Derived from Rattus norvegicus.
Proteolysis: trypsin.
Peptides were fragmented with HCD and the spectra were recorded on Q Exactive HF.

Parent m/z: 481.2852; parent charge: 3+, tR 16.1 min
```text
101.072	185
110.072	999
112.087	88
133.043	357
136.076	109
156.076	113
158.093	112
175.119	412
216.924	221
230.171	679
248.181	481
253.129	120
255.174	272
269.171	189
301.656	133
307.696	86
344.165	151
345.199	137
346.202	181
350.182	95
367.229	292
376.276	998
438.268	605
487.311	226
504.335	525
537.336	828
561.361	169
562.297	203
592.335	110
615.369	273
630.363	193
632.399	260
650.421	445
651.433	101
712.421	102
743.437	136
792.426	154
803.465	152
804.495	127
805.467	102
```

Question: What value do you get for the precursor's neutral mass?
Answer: 1440.834 Da, obtained as 3 × (m/z − 1.00728).

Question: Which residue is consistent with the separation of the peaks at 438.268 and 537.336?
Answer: The gap equals 99.068 and corresponds to valine (V), which has a residue mass of 99.068.

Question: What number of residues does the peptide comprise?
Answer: The peptide has 8 residues.

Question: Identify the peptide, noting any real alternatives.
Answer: [TMT6plex]-HAVLC[Carbamidomethyl]QQK[TMT6plex] - very strong, 99%

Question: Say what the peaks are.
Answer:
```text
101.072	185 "imm(Q)"
110.072	999 "imm(H)"
112.087	88 "?"
133.043	357 "imm(C(cam))"
136.076	109 "?"
156.076	113 "?"
158.093	112 "?"
175.119	412 "?"
216.924	221 "?"
230.171	679 "intact tag"
248.181	481 "?"
253.129	120 "?"
255.174	272 "?"
269.171	189 "b3 2+"
301.656	133 "?"
307.696	86 "?"
344.165	151 "?"
345.199	137 "?"
346.202	181 "?"
350.182	95 "?"
367.229	292 "b1"
376.276	998 "y1"
438.268	605 "b2"
487.311	226 "y2-NH3"
504.335	525 "y2"
537.336	828 "b3"
561.361	169 "?"
562.297	203 "?"
592.335	110 "?"
615.369	273 "y3-NH3"
630.363	193 "?"
632.399	260 "y3"
650.421	445 "b4"
651.433	101 "?"
712.421	102 "?"
743.437	136 "?"
792.426	154 "y4"
803.465	152 "?"
804.495	127 "?"
805.467	102 "?"
```

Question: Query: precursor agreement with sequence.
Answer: That is an error of +4.2 ppm, since the calculated m/z is 481.2832.

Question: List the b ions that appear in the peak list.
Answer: b1, b2, b3 and b4.

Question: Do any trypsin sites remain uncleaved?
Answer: No missed sites.